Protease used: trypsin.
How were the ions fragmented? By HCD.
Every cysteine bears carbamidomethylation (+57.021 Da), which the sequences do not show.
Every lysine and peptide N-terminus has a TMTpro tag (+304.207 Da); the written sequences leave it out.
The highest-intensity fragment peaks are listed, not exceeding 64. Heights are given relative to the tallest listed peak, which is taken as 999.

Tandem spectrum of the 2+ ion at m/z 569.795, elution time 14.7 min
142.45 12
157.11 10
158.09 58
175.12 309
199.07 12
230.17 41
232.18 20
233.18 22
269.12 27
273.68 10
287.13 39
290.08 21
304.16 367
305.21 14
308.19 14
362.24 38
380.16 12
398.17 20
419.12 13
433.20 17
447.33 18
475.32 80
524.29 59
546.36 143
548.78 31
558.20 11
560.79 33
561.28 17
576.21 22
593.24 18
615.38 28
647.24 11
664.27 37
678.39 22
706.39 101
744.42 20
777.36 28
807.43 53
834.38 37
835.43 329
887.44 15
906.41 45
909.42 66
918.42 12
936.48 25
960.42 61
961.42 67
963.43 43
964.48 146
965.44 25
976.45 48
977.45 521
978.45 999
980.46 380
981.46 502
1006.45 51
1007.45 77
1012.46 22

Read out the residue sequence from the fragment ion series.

Precursor: m/z 569.795; charge: 2+; neutral mass: 1137.575 Da.

y-ion ladder, read starting at the C-terminus, from H2O plus a proton (19.018):
y1 175.12: +156.10 = R
y2 304.16: +129.04 = E
y3 433.20: +129.04 = E
y4 593.24: +160.04 = C(+57.02)
y5 664.27: +71.03 = A
y6 777.36: +113.09 = L/I
Last y -> MH+ (whole peptide): 361.22 = G with the terminal +304.21

From a start of one proton (1.007), the b ions read from the N-terminal end:
b1 362.24: +361.23 = G with the terminal +304.21
b2 475.32: +113.08 = L/I
b3 546.36: +71.04 = A
b4 706.39: +160.03 = C(+57.02)
b5 835.43: +129.04 = E
b6 964.48: +129.05 = E
Taking water and the last b ion from MH+ leaves 156.09 = R

Matched peptide: GLACEER. Calculated mass: 1137.577 Da. These steps cannot tell L from I.

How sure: confident, 99%
Peaks accounted for:
ion	m/z
y1 +R	175.12
y2 +E	304.16
y3 +E	433.20
y4 +C	593.24
y5 +A	664.27
y6 +L	777.36
b1 +G	362.24
b2 +L	475.32
b3 +A	546.36
b4 +C	706.39
b5 +E	835.43
b6 +E	964.48
y1-H2O	157.11
y1-NH3	158.09
y2-NH3	287.13
y4-NH3	576.21
y5-NH3	647.24
a2	447.33
a4	678.39
a5	807.43
a6	936.48
p-H2O++	560.79
p-NH3++	561.28
int CEE	419.12
intact tag	305.21